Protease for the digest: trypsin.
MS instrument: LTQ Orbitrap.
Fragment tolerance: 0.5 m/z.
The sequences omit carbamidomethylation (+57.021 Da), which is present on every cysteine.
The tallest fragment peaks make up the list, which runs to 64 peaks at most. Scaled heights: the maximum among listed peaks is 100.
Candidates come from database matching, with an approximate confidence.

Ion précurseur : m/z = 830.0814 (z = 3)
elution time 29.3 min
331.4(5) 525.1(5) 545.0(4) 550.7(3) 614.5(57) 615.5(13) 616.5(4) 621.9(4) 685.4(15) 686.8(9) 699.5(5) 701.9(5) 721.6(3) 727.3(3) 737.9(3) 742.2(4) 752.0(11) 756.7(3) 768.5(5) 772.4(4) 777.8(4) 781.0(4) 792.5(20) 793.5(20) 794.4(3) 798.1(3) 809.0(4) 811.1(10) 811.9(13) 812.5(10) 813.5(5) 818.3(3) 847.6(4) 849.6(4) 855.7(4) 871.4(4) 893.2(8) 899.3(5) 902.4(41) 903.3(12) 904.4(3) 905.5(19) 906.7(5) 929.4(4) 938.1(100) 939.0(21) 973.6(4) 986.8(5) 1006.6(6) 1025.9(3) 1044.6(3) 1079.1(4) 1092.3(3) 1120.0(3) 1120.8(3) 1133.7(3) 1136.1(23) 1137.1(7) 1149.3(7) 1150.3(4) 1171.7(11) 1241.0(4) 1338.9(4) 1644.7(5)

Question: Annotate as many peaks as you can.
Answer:
y3	331.4
y6	614.5
y7	685.4
y9	871.4
y14(2+)	742.2
b4	525.1
b9	1006.6
b13(2+)	752.0
b16(2+)	902.4
b17(2+)	938.1
b21(2+)	1136.1
b22(2+)	1171.7
b7 or y15(2+)	792.5
b8 or y17(2+)	905.5
y6 iso1	615.5

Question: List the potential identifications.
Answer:
- TEFFGPIITAYVYDDAAPDALAK	0.99

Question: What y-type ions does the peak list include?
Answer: y3, y6, y7, y9 and y14.